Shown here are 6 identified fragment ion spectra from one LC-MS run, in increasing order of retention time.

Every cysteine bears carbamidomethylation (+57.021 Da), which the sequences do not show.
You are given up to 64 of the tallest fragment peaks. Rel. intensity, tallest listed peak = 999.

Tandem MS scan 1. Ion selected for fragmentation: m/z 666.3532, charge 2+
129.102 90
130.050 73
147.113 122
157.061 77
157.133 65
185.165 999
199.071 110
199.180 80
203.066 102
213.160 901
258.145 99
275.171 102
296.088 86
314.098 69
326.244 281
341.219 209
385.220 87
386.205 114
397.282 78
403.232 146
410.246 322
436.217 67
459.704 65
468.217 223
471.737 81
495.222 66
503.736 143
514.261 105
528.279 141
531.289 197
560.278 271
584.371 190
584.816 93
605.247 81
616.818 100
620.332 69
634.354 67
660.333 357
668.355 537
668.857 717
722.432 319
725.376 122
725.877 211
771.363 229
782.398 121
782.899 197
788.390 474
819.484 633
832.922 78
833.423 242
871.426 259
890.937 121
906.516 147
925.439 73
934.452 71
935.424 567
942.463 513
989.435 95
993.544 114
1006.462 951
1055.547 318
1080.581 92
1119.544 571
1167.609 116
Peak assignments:
mz,ion
147.113,y1 +K
275.171,y2 +Q
403.232,y3 +Q
531.289,y4 +Q
660.333,y5 +E
788.390,y6 +Q
935.424,y7 +M[Oxidation]
468.217,y7 2+
1006.462,y8 +A
503.736,y8 2+
1119.544,y9 +L
560.278,y9 2+
616.818,y10 2+ +L
213.160,b2 +VL
326.244,b3 +L
397.282,b4 +A
129.102,y1-H2O
258.145,y2-NH3
385.220,y3-H2O
386.205,y3-NH3
514.261,y4-NH3
771.363,y6-NH3
871.426,y7-CH4SO
436.217,y7-CH4SO 2+
459.704,y7-NH3 2+
942.463,y8-CH4SO
989.435,y8-NH3
471.737,y8-CH4SO 2+
495.222,y8-NH3 2+
1055.547,y9-CH4SO
528.279,y9-CH4SO 2+
993.544,b9-CH4SO
185.165,a2
634.354,precursor-CH4SO 2+
Top hit: VLLAM[Oxidation]QEQQQK
Probability correct: 99%

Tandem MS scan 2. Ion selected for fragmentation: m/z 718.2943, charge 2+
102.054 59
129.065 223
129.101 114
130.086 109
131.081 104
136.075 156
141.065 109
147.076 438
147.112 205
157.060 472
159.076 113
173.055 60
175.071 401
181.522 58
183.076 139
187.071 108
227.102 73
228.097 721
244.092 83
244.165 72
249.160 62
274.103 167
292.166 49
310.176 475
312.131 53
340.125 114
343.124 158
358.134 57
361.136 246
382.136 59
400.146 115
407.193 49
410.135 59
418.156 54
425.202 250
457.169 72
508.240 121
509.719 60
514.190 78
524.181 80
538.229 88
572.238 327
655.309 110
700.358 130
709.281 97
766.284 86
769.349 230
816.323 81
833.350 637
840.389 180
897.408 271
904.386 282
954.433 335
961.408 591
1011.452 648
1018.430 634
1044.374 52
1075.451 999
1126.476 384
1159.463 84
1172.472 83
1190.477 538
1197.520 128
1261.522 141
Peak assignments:
mz,ion
147.112,y1 +K
310.176,y2 +Y
425.202,y3 +D
572.238,y4 +M[Oxidation]
833.350,y6 +NF
904.386,y7 +A
961.408,y8 +G
1018.430,y9 +G
509.719,y9 2+
1075.451,y10 +G
538.229,y10 2+
1190.477,y11 +D
1261.522,y12 +A
175.071,b2 +SS
361.136,b4 +AD
418.156,b5 +G
129.101,y1-H2O
130.086,y1-NH3
292.166,y2-H2O
407.193,y3-H2O
508.240,y4-CH4SO
655.309,y5-CH4SO
769.349,y6-CH4SO
816.323,y6-NH3
840.389,y7-CH4SO
897.408,y8-CH4SO
954.433,y9-CH4SO
1011.452,y10-CH4SO
1126.476,y11-CH4SO
1172.472,y11-H2O
1197.520,y12-CH4SO
157.060,b2-H2O
228.097,b3-H2O
343.124,b4-H2O
400.146,b5-H2O
457.169,b6-H2O
514.190,b7-H2O
147.076,a2
709.281,precursor-H2O 2+
129.065,internal GA
131.081,internal SA-CO
141.065,internal SA-H2O
159.076,internal SA
173.055,internal DG
187.071,internal AD
244.092,internal ADG
274.103,internal SAD
410.135,internal FM[Oxidation]D
524.181,internal NFM[Oxidation]D
136.075,immonium Y
Top hit: SSADGGGANFM[Oxidation]DYK
Probability correct: 99%

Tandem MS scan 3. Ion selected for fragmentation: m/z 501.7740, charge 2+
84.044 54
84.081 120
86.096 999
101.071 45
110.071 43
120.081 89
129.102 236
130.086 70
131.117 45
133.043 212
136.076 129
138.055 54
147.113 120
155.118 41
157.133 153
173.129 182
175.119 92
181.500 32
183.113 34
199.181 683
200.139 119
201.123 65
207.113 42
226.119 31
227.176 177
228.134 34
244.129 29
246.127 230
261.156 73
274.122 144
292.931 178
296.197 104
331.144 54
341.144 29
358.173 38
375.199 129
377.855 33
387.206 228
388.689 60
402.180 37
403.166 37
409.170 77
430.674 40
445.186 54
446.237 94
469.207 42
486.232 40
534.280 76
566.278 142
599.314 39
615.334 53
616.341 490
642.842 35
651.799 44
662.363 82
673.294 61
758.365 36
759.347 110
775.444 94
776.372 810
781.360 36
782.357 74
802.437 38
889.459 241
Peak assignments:
mz,ion
147.113,y1 +K
261.156,y2 +N
375.199,y3 +N
446.237,y4 +A
616.341,y6 +IG
776.372,y7 +C
388.689,y7 2+
889.459,y8 +L
227.176,b2 +IL
387.206,b3 +C
129.102,y1-H2O
130.086,y1-NH3
244.129,y2-NH3
358.173,y3-NH3
486.232,y5-NH3
599.314,y6-NH3
759.347,y7-NH3
199.181,a2
246.127,internal LC-CO
274.122,internal LC
331.144,internal CIG
402.180,internal CIGA
84.081,immonium K-NH3
86.096,immonium L/I
133.043,immonium C(cam)
Top hit: ILCIGANNK
Probability correct: 99%

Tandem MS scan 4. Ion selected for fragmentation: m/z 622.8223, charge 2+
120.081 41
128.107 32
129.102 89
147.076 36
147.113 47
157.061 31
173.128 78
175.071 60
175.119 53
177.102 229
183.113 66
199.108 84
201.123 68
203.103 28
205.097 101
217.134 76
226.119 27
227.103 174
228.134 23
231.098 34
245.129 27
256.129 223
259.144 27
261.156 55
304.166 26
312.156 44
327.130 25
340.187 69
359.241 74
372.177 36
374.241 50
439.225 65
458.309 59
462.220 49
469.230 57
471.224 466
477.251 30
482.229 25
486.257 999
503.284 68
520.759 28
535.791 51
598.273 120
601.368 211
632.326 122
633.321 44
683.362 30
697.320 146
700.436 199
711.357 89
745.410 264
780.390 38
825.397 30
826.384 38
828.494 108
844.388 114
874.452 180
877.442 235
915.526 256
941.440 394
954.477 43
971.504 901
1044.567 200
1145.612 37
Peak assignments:
mz,ion
147.113,y1 +K
261.156,y2 +N
374.241,y3 +L
503.284,y4 +E
632.326,y5 +E
745.410,y6 +I
874.452,y7 +E
971.504,y8 +P
486.257,y8 2+
535.791,y9 2+ +V
175.071,b2 +SS
129.102,y1-H2O
954.477,y8-NH3
477.251,y8-H2O 2+
157.061,b2-H2O
256.129,b3-H2O
482.229,b5-H2O
147.076,a2
199.108,internal PE-CO
227.103,internal PE
228.134,internal LN
340.187,internal PEI
372.177,internal EIE
469.230,internal PEIE
598.273,internal PEIEE
711.357,internal PEIEEL
Top hit: SSVPEIEELNK
Probability correct: 99%
Probably co-isolated: GFVPFSQM[Oxidation]STK, charge 2, m/z 622.80; its peaks: b2 205.097, b3 304.166, y6 697.320, y7 844.388, y8 941.440

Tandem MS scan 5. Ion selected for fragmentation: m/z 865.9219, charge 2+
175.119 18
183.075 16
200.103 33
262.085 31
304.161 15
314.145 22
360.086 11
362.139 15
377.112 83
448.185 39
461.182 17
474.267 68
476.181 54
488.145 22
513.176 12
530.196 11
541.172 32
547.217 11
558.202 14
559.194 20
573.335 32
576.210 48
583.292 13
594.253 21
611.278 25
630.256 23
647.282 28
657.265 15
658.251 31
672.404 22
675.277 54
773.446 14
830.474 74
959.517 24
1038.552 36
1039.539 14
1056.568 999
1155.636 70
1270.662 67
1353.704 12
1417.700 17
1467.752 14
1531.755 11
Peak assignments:
mz,ion
175.119,y1 +R
304.161,y2 +E
474.267,y4 +GL
573.335,y5 +V
672.404,y6 +V
773.446,y7 +T
830.474,y8 +G
959.517,y9 +E
1056.568,y10 +P
1155.636,y11 +V
1270.662,y12 +D
1417.700,y13 +M[Oxidation]
1531.755,y14 +N
200.103,b2 +AQ
314.145,b3 +N
461.182,b4 +M[Oxidation]
576.210,b5 +D
675.277,b6 +V
1038.552,y10-H2O
1039.539,y10-NH3
1353.704,y13-CH4SO
1467.752,y14-CH4SO
183.075,b2-NH3
558.202,b5-H2O
611.278,b6-CH4SO
657.265,b6-H2O
658.251,b6-NH3
647.282,a6
262.085,internal NM[Oxidation]
362.139,internal M[Oxidation]DV
377.112,internal NM[Oxidation]D
476.181,internal NM[Oxidation]DV
Top hit: AQNM[Oxidation]DVPEGTVVGLER
Probability correct: 99%

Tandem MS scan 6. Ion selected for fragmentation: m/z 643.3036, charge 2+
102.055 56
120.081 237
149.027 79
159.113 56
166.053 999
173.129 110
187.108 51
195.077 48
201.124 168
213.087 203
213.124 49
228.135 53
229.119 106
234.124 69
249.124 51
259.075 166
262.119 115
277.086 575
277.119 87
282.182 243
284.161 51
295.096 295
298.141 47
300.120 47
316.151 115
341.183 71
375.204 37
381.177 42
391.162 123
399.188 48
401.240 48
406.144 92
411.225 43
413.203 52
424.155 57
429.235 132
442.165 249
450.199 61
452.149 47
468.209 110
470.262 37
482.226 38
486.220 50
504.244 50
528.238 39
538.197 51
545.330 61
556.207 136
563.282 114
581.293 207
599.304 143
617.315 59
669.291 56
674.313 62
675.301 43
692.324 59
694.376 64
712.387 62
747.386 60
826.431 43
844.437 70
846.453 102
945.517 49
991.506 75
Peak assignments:
mz,ion
166.053,y1 +M[Oxidation]
295.096,y2 +E
442.165,y3 +F
556.207,y4 +N
669.291,y5 +L
201.124,b2 +LS
429.235,b4 +VE
617.315,b6 +ST
844.437,b8 +LN
991.506,b9 +F
277.086,y2-H2O
424.155,y3-H2O
538.197,y4-H2O
282.182,b3-H2O
411.225,b4-H2O
599.304,b6-H2O
712.387,b7-H2O
826.431,b8-H2O
173.129,a2
401.240,a4
159.113,internal SV-CO
187.108,internal SV
228.135,internal LN
229.119,internal VE
234.124,internal NF-CO
249.124,internal FE-CO
262.119,internal NF
277.119,internal FE
298.141,internal SVE-H2O
316.151,internal SVE
375.204,internal LNF
391.162,internal NFE
504.244,internal LNFE
102.055,immonium E
120.081,immonium F
Top hit: LSVESTLNFEM[Oxidation]
Probability correct: 99%

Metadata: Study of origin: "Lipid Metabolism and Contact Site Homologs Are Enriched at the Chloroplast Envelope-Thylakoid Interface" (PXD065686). The sample originates from Lathyrus oleraceus. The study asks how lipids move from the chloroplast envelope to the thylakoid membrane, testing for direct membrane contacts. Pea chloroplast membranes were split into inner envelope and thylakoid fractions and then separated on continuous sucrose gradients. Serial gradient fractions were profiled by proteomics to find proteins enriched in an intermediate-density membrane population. The sample: material: chloroplast membrane fraction; extract: sucrose gradient membrane fraction, in-gel tryptic digest. Digestion enzyme: trypsin. Instrument = Orbitrap Eclipse.